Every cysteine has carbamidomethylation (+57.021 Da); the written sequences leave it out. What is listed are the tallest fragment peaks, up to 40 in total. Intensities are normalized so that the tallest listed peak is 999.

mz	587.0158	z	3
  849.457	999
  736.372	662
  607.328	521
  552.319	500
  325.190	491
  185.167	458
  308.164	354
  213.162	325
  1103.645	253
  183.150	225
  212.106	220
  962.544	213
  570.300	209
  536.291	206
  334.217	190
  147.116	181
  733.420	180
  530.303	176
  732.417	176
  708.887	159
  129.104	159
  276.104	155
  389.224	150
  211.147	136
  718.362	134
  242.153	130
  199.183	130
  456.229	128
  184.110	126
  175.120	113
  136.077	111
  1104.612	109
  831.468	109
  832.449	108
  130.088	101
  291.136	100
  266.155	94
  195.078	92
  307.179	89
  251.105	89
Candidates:
1. VLLQTTPPHVIGQLDK (confidence 0.60)
Annotation:
- 552.32: y10++
- 185.17: a2
- 213.16: b2
- 708.89: y13-NH3++
- 129.10: y1-H2O
- 130.09: y1-NH3

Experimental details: Organism(s): Homo sapiens. Sample details: strain: HK-2; material: cells. Protease: trypsin. Fragmentation by HCD; spectra measured on Q Exactive.